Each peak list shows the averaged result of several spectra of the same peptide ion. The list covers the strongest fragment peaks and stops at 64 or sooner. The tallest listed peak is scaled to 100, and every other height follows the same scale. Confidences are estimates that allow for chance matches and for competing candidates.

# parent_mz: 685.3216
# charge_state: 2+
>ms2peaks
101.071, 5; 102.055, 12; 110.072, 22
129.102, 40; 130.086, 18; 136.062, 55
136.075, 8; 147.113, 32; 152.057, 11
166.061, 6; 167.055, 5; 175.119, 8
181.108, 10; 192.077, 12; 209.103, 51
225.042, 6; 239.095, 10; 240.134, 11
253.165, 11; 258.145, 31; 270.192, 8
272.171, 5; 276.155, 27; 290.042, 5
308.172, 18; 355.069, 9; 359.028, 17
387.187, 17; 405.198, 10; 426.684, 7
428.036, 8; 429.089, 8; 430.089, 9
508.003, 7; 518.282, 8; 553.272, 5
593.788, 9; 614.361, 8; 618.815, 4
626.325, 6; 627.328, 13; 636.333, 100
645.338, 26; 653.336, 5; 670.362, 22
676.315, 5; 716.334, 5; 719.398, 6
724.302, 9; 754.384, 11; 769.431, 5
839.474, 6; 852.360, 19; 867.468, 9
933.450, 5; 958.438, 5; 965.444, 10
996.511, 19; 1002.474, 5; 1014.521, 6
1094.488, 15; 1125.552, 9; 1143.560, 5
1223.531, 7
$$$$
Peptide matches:
* LRS[Phospho]SAEQLEEK (moderate)
* LRSS[Phospho]AEQLEEK (very low)
The fragments leave the site open.
From protein: Co-chaperone protein HscB (hscB, P0A6L9)
Residues: 157-167
Species: Escherichia coli
Labelled peaks, assuming the first:
  147.113 y1
  276.155 y2
  405.198 y3
  518.282 y4
  933.450 y8
  270.192 b2
  724.302 b6
  852.360 b7
  426.684 b7 2+
  965.444 b8
  1094.488 b9
  1223.531 b10
  129.102 y1-H2O
  130.086 y1-NH3
  258.145 y2-H2O
  387.187 y3-H2O
  1002.474 y9-H3PO4
  253.165 b2-NH3
  626.325 b6-H3PO4
  754.384 b7-H3PO4
  867.468 b8-H3PO4
  996.511 b9-H3PO4
  1125.552 b10-H3PO4
  636.333 p-H3PO4 2+
  676.315 p-H2O 2+
  101.071 imm. Q
  102.055 imm. E

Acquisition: The sample was sourced from Escherichia coli. The experiment used HCD for fragmentation.